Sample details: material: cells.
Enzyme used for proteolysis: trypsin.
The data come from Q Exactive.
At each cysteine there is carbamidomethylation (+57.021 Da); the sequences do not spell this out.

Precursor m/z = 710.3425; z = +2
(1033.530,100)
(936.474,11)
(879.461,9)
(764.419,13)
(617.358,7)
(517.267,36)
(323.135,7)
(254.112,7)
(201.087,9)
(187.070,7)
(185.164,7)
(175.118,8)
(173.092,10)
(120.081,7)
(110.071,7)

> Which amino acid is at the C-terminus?
That is arginine (R).

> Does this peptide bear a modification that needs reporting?
Modifications to report: none.

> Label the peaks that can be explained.
175.118 y1 +R; 617.358 y5; 764.419 y6 +F; 879.461 y7 +D; 936.474 y8 +G; 1033.530 y9 +P; 517.267 y9^2; 201.087 b2 +EA; 254.112 b3-H2O; 173.092 a2; 187.070 internal AD; 120.081 F immonium

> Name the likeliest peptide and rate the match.
#1 EAADPGDFLESLR (0.99)

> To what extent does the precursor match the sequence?
The computed m/z is 710.3412; the error is therefore +1.9 ppm.